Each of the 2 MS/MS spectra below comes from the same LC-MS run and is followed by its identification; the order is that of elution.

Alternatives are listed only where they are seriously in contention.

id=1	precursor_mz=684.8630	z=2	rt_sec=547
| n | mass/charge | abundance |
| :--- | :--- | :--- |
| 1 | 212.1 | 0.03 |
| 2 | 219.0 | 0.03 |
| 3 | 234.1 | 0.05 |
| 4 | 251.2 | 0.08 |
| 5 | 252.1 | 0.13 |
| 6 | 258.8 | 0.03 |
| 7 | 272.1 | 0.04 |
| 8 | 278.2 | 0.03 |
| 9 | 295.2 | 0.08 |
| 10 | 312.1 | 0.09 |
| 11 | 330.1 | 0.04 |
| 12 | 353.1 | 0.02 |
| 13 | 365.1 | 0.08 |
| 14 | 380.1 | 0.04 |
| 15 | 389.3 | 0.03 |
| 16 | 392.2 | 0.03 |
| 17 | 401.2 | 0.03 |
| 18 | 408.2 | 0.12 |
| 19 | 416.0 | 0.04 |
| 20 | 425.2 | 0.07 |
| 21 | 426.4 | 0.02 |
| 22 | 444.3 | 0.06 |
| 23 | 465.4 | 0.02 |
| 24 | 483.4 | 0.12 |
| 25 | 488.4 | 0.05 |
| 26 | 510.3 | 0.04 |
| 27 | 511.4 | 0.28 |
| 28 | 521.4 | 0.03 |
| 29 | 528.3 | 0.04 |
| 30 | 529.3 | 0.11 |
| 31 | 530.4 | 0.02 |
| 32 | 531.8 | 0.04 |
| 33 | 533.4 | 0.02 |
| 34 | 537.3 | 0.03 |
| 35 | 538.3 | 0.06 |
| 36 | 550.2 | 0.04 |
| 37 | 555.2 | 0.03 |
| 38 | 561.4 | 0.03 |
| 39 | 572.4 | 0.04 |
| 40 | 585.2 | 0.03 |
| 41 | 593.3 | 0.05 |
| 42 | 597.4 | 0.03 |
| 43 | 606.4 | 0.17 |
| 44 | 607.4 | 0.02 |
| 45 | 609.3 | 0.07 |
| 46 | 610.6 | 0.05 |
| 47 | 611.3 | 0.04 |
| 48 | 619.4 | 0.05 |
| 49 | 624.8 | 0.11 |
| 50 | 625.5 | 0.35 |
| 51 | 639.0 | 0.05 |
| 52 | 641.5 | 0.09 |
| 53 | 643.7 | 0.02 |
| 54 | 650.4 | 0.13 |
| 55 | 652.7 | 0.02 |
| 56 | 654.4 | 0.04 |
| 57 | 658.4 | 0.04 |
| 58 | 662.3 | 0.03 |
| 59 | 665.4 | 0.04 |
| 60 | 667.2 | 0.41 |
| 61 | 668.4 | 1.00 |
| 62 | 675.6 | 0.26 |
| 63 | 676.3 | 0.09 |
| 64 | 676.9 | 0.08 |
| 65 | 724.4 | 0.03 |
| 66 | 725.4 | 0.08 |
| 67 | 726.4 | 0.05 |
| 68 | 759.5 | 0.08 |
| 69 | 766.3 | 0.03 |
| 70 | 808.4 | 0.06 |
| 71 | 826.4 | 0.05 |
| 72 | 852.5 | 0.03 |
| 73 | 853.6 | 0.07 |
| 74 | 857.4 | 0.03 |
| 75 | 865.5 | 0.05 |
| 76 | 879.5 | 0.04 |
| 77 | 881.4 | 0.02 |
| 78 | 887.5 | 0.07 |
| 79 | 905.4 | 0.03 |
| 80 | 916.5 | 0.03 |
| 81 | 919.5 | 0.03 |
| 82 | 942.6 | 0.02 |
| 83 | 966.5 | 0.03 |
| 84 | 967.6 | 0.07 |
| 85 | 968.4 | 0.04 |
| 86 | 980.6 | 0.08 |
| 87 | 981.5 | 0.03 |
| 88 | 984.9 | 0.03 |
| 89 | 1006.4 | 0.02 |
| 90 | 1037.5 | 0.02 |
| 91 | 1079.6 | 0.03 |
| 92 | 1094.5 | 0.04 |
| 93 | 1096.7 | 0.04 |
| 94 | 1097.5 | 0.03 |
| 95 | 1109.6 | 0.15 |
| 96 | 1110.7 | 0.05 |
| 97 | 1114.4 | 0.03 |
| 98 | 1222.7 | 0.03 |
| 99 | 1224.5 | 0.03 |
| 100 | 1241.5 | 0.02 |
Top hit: MKETAEAYLGKK
ID confidence: 0.90
Calculated mass: 1367.7119 Da
Organism: Rattus norvegicus
Peak annotations: 389.3 is b3, 561.4 is b5, 675.6 is parent-H2O 2+, 808.4 is y7, 879.5 is y8, 980.6 is y9, 981.5 is y9 13C, 1037.5 is b9, 1094.5 is b10, 1109.6 is y10, 1110.7 is y10 13C, 1222.7 is b11

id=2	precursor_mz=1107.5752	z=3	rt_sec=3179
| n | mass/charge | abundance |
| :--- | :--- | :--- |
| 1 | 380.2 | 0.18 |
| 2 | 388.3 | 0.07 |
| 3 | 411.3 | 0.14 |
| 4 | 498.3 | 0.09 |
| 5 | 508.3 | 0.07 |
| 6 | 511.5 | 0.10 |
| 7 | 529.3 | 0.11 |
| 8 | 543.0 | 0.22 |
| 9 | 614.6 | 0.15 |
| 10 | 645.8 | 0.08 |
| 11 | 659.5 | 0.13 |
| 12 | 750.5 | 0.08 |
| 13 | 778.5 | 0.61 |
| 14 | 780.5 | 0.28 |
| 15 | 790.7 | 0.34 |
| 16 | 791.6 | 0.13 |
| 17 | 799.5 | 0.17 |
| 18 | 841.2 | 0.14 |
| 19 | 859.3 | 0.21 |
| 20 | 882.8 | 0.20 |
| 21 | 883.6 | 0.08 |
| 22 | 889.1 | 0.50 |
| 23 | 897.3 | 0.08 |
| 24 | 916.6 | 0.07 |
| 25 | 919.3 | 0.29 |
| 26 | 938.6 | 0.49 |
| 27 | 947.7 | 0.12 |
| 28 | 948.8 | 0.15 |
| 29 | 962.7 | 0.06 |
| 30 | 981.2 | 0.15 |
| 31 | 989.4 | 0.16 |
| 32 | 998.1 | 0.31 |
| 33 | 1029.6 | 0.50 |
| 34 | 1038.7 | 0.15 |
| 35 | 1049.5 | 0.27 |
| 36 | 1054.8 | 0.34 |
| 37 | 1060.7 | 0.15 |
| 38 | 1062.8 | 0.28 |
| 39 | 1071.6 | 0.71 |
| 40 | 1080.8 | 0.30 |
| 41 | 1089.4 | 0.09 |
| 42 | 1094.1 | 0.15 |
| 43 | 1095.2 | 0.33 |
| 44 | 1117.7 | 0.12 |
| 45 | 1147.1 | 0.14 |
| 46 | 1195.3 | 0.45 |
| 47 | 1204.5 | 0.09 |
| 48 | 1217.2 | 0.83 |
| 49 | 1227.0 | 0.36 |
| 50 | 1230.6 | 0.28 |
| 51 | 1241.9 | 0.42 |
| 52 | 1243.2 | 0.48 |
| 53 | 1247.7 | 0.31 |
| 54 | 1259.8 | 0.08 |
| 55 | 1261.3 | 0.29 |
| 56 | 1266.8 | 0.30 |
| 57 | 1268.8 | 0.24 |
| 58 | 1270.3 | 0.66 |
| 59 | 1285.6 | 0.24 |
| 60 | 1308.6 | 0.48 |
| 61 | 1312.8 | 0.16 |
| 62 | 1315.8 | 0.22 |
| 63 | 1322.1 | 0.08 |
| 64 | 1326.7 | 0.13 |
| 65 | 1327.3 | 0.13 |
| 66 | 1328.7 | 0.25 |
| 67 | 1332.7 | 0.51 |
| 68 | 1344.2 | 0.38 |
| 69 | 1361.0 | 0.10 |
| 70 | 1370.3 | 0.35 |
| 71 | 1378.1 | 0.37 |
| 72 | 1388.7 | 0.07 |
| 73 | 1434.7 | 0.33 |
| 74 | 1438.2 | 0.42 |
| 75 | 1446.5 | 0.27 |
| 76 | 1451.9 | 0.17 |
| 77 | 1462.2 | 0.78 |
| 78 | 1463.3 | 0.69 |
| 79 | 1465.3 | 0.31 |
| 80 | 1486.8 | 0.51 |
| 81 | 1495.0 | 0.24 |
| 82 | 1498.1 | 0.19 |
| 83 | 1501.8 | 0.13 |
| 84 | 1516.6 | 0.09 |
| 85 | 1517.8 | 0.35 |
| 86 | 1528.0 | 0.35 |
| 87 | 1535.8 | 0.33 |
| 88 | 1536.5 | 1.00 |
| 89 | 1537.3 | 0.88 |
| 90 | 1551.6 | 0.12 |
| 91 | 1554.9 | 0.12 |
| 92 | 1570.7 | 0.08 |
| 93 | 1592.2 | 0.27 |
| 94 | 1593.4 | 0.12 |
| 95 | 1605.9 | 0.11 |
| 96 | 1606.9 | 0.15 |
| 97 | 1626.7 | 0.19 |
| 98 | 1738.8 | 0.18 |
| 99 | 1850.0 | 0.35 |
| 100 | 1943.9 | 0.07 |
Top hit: HIFGESDELIGQKVNHALSEGLGVIAC[Carbamidomethyl]IGEK
ID confidence: 0.90
Calculated mass: 3319.6871 Da
Peak annotations: 380.2 is b3-H2O, 790.7 is y7, 791.6 is y7 13C, 897.3 is b8-H2O, 938.6 is b17 2+, 998.1 is y19 2+, 1029.6 is b19-H2O 2+, 1038.7 is b19 2+, 1094.1 is b20-H2O 2+, 1147.1 is y22 2+, 1308.6 is b12-H2O, 1326.7 is b12, 1332.7 is y13, 1438.2 is b27 2+, 1462.2 is y28 2+, 1495.0 is b28 2+, 1535.8 is y29 2+, 1592.2 is y30 2+

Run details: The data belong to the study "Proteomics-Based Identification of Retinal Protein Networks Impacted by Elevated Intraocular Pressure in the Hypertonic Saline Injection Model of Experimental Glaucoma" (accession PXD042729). Taxon: Rattus norvegicus. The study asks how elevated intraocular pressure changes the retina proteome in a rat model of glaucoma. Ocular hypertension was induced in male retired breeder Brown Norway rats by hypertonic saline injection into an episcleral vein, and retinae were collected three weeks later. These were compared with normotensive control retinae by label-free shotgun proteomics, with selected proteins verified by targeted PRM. Retinal protein extraction, reduction, alkylation and trypsin digestion; nanoLC on a 15 cm EASY-Spray PepMap C18 column with a 2 h gradient; data-dependent CID MS/MS on an LTQ Orbitrap Velos Pro; two technical repeats per sample. Experimental condition: strain: Brown Norway; material: retina. Protease used: trypsin. Note that the instrument was LTQ Orbitrap Velos. Low-resolution MS/MS; allow 0.5 m/z on fragment masses.